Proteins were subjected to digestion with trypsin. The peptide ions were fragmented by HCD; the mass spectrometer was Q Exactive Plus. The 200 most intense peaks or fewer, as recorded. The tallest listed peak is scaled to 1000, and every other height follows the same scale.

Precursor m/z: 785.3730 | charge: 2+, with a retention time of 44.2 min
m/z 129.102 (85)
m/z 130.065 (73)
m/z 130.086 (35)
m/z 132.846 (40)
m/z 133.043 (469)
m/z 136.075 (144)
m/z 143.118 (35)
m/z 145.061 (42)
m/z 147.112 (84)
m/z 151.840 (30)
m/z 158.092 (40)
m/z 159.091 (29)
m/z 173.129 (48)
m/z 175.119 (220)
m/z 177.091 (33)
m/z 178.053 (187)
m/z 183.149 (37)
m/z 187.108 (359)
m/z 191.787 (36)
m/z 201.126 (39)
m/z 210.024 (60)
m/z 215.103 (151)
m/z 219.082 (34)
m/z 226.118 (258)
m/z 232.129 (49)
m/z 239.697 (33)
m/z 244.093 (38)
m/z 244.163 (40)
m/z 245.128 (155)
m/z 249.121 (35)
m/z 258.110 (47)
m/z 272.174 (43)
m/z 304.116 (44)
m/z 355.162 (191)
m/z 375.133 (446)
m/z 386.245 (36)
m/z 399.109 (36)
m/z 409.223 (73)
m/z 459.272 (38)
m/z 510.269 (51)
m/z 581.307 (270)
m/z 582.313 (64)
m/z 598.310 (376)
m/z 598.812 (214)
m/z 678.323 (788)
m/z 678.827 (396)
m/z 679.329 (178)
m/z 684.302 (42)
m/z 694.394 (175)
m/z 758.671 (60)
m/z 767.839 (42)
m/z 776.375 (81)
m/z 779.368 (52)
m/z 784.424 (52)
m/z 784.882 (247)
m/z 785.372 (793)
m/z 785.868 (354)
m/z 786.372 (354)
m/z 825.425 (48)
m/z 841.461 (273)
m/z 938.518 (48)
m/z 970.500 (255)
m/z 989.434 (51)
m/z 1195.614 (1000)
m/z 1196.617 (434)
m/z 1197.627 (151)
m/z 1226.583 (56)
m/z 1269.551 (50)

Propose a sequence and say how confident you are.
{"DVC(+57.02)PQEFIATYAR": "secure, 99%"}

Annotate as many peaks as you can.
imm(C(cam)) 133.04, imm(Y) 136.08, y1-NH3 158.09, y1 175.12, a2 187.11, b2 215.10, int(PQ) 226.12, int(QE) 258.11, int(PQE) 355.16, b3 375.13, y3 409.22, y4 510.27, y5 581.31, y5 isotope 582.31, y10^2+ 598.31, y10^2+ isotope 598.81, y11^2+ 678.32, y11^2+ isotope 678.83, y11^2+ 2nd isotope 679.33, y6 694.39, p-H2O^2+ 776.38, p^2+ 785.37, p^2+ isotope 785.87, p^2+ 2nd isotope 786.37, y7 841.46, y8 970.50, b8 989.43, y10 1195.61, y10 isotope 1196.62, y10 2nd isotope 1197.63